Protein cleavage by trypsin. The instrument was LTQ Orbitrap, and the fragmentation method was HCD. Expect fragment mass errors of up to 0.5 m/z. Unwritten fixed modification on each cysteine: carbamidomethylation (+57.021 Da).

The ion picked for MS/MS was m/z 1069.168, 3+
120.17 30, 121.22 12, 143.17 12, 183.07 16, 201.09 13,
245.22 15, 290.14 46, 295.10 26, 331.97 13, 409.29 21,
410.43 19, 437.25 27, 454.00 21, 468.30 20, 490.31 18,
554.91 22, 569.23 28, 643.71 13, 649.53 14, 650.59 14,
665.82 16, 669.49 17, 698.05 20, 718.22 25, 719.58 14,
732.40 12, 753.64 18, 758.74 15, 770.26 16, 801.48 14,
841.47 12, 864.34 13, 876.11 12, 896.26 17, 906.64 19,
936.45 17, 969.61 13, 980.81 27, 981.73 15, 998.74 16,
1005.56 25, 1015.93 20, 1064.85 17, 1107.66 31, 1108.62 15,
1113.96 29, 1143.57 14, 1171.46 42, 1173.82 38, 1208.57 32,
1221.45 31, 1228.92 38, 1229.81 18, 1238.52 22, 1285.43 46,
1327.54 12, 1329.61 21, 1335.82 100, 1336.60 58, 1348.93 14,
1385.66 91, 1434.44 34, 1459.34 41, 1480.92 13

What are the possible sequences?
AAFFVTLDDSEQRYEPDNPIQSLDSYGK
P(correct): 0.99
Alternatives: none close

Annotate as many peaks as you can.
y5+ = 569.23, y10+ = 1107.66, y11+ = 1221.45, y12+ = 1336.60, y17++ = 1005.56, y19++ = 1113.96, y20++ = 1171.46, y21++ = 1228.92, y22++ = 1285.43, y23++ = 1335.82, b2+ = 143.17, b3+ = 290.14, b4+ = 437.25, b7-H2O+ = 732.40, imm F = 120.17, y10+ iso1 = 1108.62

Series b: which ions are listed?
b2, b3 and b4.

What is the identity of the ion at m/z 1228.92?
m/z 1228.92 represents y21++, namely the last 21 residues (DDSEQRYEPDNPIQSLDSYGK), charge 2+.

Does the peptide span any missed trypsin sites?
1 skipped, after R13.

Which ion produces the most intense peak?
Peak m/z 1335.82 -> y23++: the last 23 residues (TLDDSEQRYEPDNPIQSLDSYGK), charge 2+.